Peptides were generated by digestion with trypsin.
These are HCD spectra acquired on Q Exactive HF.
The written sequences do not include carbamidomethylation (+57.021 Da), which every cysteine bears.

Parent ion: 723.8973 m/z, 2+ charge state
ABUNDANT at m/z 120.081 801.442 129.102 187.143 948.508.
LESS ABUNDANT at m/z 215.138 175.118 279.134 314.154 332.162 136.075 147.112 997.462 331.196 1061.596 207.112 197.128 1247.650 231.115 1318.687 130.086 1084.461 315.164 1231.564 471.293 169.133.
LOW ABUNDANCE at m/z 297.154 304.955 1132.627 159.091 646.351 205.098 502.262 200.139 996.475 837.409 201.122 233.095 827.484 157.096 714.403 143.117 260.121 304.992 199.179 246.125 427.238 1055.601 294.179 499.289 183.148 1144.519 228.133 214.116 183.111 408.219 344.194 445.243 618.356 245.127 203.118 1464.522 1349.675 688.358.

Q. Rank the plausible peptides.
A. KADALFPETVLSR
Match confidence: secure

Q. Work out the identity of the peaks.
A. 175.118 is y_1; 801.442 is y_7; 948.508 is y_8; 1061.596 is y_9; 1132.627 is y_10; 1247.650 is y_11; 1318.687 is y_12; 200.139 is b_2; 315.164 is b_3; 499.289 is b_5; 646.351 is b_6; 245.127 is y_2-NH3; 183.111 is b_2-NH3; 297.154 is b_3-H2O; 618.356 is a_6; 120.081 is imm(F)